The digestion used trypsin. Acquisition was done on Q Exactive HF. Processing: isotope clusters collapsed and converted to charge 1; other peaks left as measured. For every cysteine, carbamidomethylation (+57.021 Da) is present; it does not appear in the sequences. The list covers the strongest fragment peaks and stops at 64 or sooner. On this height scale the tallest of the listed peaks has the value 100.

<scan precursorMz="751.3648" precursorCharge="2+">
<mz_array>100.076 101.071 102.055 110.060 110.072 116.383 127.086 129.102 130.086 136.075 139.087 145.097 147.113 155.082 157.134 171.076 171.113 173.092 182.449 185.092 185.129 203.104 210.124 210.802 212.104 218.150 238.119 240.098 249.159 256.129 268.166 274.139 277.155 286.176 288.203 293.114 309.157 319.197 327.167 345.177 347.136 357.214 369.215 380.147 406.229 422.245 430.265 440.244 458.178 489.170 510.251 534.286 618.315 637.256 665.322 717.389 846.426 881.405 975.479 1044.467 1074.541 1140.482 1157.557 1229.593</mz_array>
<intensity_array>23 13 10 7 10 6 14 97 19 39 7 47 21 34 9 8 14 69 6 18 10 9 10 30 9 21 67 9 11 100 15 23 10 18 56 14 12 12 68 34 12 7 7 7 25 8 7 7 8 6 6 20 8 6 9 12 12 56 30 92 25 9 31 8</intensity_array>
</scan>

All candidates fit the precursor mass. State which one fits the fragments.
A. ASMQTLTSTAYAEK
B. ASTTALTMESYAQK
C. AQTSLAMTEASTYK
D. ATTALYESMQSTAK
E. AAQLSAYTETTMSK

D - ATTALYESMQSTAK. Match counts for b and y ions: 2 for A, 1 for B, 1 for C, 12 for D and 1 for E.

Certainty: confident, 99%
Fragment assignments:
Imm-Q	101.071
Imm-E	102.055
y1-H2O	129.102
y1-NH3	130.086
Imm-Y	136.075
a2	145.097
y1	147.113
b2-H2O	155.082
internal AL-CO	157.134
b2	173.092
internal TT-H2O	185.092
internal AL	185.129
internal TT	203.104
y2	218.150
internal LY-CO	249.159
b3-H2O	256.129
internal TAL-H2O	268.166
b3	274.139
internal LY	277.155
internal TAL	286.176
internal YE	293.114
y3	319.197
b4-H2O	327.167
b4	345.177
internal SMQ	347.136
internal YES	380.147
y4	406.229
y5	534.286
y6	665.322
y8	881.405
y9	1044.467
y10	1157.557